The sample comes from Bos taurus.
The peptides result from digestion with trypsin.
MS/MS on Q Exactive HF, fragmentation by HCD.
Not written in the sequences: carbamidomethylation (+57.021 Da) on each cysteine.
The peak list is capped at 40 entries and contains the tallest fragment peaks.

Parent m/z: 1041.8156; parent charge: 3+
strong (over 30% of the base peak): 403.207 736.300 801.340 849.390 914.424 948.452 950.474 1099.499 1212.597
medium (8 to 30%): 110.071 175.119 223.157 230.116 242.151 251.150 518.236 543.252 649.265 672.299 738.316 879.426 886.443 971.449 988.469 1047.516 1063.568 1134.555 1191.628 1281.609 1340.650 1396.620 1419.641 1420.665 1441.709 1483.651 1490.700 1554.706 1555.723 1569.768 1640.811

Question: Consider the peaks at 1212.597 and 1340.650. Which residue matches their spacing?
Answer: That is a gap of 128.053, so it matches glutamine (Q) (residue mass 128.059).

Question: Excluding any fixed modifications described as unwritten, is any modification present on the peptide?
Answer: Yes, it carries oxidation on M17.

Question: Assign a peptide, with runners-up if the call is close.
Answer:
* HLYEEELGQLQTQASDM(ox)SVVLSMDNNR, probability 99%

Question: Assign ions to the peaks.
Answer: 110.07 (H immonium); 175.12 (y1); 223.16 (a2); 230.12 (QT internal); 242.15 (QL internal); 251.15 (b2); 403.21 (y3); 518.24 (y4); 543.25 (b4); 649.27 (y5); 672.30 (b5); 736.30 (y6); 801.34 (b6); 849.39 (y7); 914.42 (b7); 948.45 (y8); 971.45 (b8); 1047.52 (y9); 1099.50 (b9); 1134.56 (y10); 1212.60 (b10); 1281.61 (y11); 1340.65 (b11); 1396.62 (y12); 1441.71 (b12); 1483.65 (y13); 1490.70 (y14-CH4SO); 1554.71 (y14); 1569.77 (b13); 1640.81 (b14)